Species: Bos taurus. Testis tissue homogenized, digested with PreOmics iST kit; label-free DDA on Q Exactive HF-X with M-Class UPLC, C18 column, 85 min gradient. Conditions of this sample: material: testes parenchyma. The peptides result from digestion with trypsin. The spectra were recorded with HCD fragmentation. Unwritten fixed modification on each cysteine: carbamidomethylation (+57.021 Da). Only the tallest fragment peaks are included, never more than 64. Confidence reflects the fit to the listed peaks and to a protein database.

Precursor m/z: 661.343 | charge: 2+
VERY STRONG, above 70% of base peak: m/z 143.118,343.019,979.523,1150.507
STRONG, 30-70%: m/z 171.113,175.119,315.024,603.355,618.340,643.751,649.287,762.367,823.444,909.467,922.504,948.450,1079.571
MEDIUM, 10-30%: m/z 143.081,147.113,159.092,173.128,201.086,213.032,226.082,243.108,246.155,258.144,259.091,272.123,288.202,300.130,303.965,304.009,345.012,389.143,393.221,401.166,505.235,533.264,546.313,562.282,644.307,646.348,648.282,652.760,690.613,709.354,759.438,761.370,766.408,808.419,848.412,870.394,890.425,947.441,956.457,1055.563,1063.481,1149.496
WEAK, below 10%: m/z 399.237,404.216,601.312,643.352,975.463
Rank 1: NQGLTVFETGQK
Probability: 0.90
Other candidates: none close
PTMs: none | Elemental formula: C57H92N16O20 | Backbone bonds with an ion: 7 of 11 | Neutral mass: 1320.671 Da
Peak annotations:
y1	147.113
y5	562.282
y6	709.354
y7	808.419
y8	909.467
y10	1079.571
b2	243.108
b3	300.130
y2-NH3	258.144
b2-NH3	226.082